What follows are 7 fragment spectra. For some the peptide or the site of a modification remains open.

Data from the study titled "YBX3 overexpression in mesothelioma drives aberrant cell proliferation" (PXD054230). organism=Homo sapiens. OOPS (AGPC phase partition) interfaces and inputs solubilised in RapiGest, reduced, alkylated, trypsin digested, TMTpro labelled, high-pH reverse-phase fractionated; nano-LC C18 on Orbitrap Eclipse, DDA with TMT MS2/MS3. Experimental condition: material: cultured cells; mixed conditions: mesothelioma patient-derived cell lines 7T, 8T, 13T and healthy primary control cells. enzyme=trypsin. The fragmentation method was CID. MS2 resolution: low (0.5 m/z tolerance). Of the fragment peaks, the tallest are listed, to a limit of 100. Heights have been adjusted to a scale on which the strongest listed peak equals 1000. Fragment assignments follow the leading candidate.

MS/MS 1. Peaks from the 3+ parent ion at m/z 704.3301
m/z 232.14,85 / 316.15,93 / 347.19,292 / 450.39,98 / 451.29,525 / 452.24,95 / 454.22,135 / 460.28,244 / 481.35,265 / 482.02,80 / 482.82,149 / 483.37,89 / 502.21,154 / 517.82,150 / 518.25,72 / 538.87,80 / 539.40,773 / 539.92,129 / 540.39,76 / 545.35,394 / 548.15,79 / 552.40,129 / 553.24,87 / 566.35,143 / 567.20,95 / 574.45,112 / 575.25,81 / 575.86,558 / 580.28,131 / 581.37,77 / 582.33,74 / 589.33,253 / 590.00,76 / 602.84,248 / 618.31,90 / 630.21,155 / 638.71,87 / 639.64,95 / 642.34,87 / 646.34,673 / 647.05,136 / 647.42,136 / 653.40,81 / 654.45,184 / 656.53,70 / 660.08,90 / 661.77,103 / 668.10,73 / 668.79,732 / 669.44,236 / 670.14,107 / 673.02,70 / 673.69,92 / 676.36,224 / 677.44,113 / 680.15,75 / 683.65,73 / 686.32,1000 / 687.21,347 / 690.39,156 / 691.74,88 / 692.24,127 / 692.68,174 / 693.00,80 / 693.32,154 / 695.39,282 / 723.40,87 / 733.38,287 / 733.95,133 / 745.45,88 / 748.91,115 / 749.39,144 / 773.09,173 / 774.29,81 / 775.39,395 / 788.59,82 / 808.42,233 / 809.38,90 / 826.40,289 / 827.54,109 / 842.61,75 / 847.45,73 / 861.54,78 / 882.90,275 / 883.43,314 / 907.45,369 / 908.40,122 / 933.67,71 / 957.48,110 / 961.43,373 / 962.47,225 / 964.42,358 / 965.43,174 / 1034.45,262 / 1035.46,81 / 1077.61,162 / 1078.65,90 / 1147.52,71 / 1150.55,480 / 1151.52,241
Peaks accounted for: 232.14 is y2; 347.19 is y3; 460.28 is y4; 589.33 is y5; 646.34 is y6; 775.39 is y7; 961.43 is y8; 481.35 is y8++; 1147.52 is y9; 574.45 is y9++; 602.84 is y10++; 580.28 is b2; 693.32 is b3; 808.42 is b4; 907.45 is b5; 964.42 is b6; 1150.55 is b7; 575.86 is b7++; 668.79 is b8++; 733.38 is b9++; 826.40 is b11++; 882.90 is b12++; 809.38 is b4 M+1; 908.40 is b5 M+1; 962.47 is y8 M+1; 965.43 is b6 M+1; 1151.52 is b7 M+1
First choice: [+304.2071]-DC[+57.0215]IDVGWWEGELN[+0.9840]GR
Chance of being right: 98%
Theoretical neutral mass: 2109.9750 Da
Bond coverage: 12 of 14
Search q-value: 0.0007
Species: Homo sapiens

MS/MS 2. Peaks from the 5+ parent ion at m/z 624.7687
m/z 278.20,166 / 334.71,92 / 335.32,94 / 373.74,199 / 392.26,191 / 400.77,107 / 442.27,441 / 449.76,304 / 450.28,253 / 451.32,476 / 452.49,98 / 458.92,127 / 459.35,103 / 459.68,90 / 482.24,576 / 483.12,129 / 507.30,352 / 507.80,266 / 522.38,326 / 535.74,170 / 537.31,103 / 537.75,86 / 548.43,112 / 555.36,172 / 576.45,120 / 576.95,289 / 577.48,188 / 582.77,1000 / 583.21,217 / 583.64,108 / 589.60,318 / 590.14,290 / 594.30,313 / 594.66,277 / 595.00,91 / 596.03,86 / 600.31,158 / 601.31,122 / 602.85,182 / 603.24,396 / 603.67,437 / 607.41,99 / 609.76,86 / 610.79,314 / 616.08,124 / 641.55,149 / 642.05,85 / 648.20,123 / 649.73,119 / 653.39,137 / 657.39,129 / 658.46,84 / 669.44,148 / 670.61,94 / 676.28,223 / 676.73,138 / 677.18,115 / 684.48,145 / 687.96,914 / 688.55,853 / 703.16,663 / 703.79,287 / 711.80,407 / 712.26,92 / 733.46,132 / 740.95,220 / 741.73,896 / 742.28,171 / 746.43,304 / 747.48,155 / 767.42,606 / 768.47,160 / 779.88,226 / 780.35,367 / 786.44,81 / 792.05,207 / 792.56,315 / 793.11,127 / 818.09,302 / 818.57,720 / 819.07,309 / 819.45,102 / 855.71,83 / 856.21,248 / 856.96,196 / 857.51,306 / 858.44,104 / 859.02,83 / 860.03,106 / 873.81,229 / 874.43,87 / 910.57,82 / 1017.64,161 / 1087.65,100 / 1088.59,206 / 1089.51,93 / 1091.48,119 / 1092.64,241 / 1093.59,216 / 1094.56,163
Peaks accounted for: 451.32 is y1; 746.43 is y4; 687.96 is y7++; 603.24 is y8+++; 703.16 is y11+++; 741.73 is y12+++; 442.27 is b1; 555.36 is b2; 449.76 is b5++; 507.30 is b6++; 657.39 is b9++; 873.81 is b10++; 582.77 is b10+++; 537.31 is b2-H2O; 452.49 is y1 M+1; 747.48 is y4 M+1
First choice: [+304.2071]-HLLDDN[+0.9840]GQDK[+304.2071]PVK[+304.2071]PPTK[+304.2071]
Chance of being right: 95%
Theoretical neutral mass: 3118.8133 Da
Bond coverage: 8 of 16
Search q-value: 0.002
Species: Homo sapiens

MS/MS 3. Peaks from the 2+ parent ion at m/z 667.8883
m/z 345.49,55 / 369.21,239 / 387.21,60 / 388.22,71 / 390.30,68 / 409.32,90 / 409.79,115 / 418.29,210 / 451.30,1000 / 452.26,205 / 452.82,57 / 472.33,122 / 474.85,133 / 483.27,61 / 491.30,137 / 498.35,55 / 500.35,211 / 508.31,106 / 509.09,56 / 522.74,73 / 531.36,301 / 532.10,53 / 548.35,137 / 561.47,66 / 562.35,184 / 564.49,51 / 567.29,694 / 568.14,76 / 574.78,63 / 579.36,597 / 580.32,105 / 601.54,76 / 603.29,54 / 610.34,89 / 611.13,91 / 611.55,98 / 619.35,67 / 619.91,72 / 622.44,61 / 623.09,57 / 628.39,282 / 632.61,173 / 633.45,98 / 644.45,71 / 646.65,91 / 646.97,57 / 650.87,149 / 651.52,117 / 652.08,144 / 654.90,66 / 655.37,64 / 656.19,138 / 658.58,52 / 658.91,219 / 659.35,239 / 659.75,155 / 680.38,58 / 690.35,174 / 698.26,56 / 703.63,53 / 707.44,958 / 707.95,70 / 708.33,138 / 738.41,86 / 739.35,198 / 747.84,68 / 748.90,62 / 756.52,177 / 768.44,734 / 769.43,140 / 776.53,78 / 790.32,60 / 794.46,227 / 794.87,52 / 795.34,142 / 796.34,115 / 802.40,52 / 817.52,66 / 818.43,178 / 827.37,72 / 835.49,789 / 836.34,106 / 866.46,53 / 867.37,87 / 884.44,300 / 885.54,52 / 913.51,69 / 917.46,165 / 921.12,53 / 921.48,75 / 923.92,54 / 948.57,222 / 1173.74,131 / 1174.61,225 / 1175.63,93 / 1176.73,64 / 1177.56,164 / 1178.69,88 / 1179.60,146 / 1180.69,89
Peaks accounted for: 451.30 is y1; 579.36 is y2; 707.44 is y3; 835.49 is y4; 418.29 is y4++; 948.57 is y5; 474.85 is y5++; 531.36 is y6++; 387.21 is b3; 500.35 is b4; 628.39 is b5; 756.52 is b6; 884.44 is b7; 562.35 is y2-NH3; 817.52 is y4-H2O; 818.43 is y4-NH3; 369.21 is b3-H2O; 610.34 is b5-H2O; 738.41 is b6-H2O; 739.35 is b6-NH3; 866.46 is b7-H2O; 472.33 is a4; 658.91 is prec-H2O++; 452.26 is y1 M+1; 580.32 is y2 M+1; 836.34 is y4 M+1; 885.54 is b7 M+1
First choice: WSLLQQQK[+304.2071]
Chance of being right: 99%
Theoretical neutral mass: 1333.7679 Da
Bond coverage: 6 of 7
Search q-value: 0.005
Species: Homo sapiens

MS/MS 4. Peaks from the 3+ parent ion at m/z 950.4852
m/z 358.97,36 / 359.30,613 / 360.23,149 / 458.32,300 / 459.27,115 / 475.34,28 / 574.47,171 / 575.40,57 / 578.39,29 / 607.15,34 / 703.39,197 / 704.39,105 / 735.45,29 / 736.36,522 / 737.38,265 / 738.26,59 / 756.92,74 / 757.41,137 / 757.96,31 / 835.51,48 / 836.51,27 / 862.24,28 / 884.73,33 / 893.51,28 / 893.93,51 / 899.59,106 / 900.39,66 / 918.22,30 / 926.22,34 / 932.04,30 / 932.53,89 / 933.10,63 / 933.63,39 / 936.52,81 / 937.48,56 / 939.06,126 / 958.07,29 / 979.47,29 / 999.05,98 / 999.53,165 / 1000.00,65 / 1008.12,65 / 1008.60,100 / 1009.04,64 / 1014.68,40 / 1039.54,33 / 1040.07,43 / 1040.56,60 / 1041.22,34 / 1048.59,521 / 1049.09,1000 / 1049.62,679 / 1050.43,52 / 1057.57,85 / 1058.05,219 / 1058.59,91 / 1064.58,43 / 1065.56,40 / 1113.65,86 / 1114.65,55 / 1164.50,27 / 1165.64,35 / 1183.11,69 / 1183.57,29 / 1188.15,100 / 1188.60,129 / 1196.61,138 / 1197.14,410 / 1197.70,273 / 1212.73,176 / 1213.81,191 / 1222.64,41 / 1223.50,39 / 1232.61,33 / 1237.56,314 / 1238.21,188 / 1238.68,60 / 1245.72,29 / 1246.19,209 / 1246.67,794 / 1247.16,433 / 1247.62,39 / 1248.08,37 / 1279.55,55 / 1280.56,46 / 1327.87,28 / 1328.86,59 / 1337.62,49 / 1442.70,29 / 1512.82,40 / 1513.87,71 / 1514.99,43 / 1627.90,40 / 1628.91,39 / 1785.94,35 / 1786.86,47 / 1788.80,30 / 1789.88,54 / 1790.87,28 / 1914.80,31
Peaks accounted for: 359.30 is y3; 458.32 is y4; 736.36 is y6; 835.51 is y7; 936.52 is y8; 1064.58 is y9; 1165.64 is y10; 1222.64 is y11; 1337.62 is y12; 1188.15 is y22++; 475.34 is b2; 574.47 is b3; 703.39 is b4; 899.59 is b6; 1014.68 is b7; 1113.65 is b8; 1212.73 is b9; 1327.87 is b10; 1512.82 is b12; 757.41 is b12++; 1627.90 is b13; 1785.94 is b15; 893.51 is b15++; 1008.12 is b17++; 1058.05 is b18++; 1196.61 is b20++; 1246.19 is b21++; 999.05 is b17-H2O++; 1048.59 is b18-H2O++; 360.23 is y3 M+1; 459.27 is y4 M+1; 575.40 is b3 M+1; 704.39 is b4 M+1; 737.38 is y6 M+1; 836.51 is y7 M+1; 937.48 is y8 M+1; 1114.65 is b8 M+1; 1223.50 is y11 M+1; 1628.91 is b13 M+1; 1786.86 is b15 M+1
First choice: [+304.2071]-GLVEPVDVVDNADGTQTVN[+0.9840]YVPSR
Chance of being right: 90%
Theoretical neutral mass: 2848.4415 Da
Bond coverage: 17 of 23
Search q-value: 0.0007
Species: Homo sapiens

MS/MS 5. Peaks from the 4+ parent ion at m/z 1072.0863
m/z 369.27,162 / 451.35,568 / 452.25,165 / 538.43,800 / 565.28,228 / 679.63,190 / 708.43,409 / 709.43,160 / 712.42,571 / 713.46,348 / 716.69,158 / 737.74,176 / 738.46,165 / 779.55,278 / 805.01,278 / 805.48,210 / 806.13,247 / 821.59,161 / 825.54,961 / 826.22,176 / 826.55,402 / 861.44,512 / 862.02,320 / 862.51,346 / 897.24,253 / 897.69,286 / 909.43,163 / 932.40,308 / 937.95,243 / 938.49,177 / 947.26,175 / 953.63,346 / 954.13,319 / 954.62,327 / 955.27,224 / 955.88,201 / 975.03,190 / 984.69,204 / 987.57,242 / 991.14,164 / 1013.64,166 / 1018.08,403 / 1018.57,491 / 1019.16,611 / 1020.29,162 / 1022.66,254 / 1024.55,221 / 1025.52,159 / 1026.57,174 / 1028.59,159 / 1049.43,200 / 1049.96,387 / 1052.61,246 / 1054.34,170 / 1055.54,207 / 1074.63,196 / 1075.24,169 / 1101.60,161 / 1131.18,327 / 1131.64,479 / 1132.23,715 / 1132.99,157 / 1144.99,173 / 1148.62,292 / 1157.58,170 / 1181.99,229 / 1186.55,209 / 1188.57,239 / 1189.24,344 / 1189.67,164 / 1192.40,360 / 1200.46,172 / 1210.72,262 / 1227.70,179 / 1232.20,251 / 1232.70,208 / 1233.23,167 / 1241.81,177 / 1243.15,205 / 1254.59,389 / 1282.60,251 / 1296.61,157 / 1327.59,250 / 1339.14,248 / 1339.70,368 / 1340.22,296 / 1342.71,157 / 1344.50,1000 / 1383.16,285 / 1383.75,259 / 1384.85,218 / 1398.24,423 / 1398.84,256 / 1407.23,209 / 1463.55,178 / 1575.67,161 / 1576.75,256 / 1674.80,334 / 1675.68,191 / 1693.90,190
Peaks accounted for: 451.35 is y1; 565.28 is y2; 712.42 is y3; 825.54 is y4; 938.49 is y5; 1282.60 is y20++; 1339.14 is y21++; 369.27 is b1++; 805.01 is b10++; 861.44 is b11++; 897.24 is b12++; 953.63 is b13++; 1018.57 is b14++; 1074.63 is b15++; 1131.64 is b16++; 1188.57 is b17++; 1232.20 is b18++; 452.25 is y1 M+1; 713.46 is y3 M+1
First choice: [+304.2071]-K[+304.2071]PPTFGDASVIALELLNSGYEFDEGSIIFNK[+304.2071] picked at isotope +1
Chance of being right: 90%
Lower-ranked matches: [+304.2071]-K[+304.2071]PPTFGDASVIALELLN[+0.9840]SGYEFDEGSIIFNK[+304.2071] 10%
Either deamidation, or the instrument picked a heavier isotope.
Theoretical neutral mass: 4283.3187 Da
Bond coverage: 15 of 30
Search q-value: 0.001
Species: Homo sapiens

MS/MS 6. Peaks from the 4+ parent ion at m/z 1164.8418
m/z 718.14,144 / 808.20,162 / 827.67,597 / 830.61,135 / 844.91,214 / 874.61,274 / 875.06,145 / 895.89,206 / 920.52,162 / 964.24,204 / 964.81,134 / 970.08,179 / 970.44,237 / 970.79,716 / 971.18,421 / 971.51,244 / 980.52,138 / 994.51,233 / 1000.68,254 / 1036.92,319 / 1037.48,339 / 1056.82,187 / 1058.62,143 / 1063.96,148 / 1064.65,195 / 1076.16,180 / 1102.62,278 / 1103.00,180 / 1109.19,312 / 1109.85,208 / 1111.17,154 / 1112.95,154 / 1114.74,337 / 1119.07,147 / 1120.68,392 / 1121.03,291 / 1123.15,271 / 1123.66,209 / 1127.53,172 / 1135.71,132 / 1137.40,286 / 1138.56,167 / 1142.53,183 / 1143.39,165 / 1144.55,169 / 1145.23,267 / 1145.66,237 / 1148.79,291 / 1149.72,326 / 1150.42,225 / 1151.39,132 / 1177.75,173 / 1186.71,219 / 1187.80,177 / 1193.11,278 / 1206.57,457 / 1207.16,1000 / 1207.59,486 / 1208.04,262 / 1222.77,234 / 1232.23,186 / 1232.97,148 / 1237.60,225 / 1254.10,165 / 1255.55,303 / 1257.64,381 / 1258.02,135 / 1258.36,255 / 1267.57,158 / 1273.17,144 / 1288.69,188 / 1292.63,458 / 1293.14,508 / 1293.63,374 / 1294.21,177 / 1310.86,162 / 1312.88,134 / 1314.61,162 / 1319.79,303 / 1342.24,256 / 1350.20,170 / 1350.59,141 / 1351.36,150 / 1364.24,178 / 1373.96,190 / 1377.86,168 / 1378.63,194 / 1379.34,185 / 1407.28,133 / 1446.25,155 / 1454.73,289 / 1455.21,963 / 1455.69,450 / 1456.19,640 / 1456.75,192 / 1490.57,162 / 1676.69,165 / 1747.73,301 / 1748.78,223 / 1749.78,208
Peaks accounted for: 971.18 is y8; 1109.85 is y19++; 1206.57 is y21++; 1257.64 is y22++; 1293.14 is y23++; 1377.86 is y25++; 1455.21 is y27++; 1490.57 is y28++; 1676.69 is b11; 1747.73 is b12; 1350.59 is b22++; 1379.34 is b23++; 1748.78 is b12 M+1
First choice: [+304.2071]-LLDQC[+57.0215]ENQELEAPGGIATPPVYGQLLALYLLHNDMNNAR picked at isotope +1
Chance of being right: 25%

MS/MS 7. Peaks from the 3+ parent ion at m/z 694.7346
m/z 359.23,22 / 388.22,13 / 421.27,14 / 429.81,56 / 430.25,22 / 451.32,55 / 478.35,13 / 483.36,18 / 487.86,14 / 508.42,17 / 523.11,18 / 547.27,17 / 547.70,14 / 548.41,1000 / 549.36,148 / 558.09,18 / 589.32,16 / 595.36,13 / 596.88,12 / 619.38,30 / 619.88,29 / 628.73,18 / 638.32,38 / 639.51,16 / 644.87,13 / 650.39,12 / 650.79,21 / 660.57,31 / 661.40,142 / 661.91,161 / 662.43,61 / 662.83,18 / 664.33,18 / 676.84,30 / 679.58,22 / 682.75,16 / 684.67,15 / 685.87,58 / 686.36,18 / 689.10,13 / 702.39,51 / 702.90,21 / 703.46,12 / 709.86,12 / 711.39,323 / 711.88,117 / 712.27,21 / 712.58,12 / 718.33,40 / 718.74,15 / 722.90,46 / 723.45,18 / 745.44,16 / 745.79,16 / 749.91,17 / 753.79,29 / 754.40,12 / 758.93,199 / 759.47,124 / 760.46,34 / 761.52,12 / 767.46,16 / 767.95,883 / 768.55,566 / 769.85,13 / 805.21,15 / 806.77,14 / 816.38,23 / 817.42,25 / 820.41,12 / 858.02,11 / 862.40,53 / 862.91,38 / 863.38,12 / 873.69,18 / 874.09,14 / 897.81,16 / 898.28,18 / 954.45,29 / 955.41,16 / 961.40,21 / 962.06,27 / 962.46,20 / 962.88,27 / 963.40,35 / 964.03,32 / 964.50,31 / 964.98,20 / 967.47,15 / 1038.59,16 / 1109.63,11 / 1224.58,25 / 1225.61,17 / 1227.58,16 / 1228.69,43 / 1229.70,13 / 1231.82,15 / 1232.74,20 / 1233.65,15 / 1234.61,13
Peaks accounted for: 451.32 is y1; 548.41 is y2; 661.40 is y3; 718.33 is b4; 817.42 is b5; 661.91 is b10++; 711.39 is b11++; 767.95 is b12++; 816.38 is b13++; 758.93 is b12-H2O++; 549.36 is y2 M+1
First choice: DGK[+304.2071]LVSESSDVLPK[+304.2071]
Chance of being right: 99%
Theoretical neutral mass: 2081.1865 Da
Bond coverage: 6 of 13
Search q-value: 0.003
Species: Homo sapiens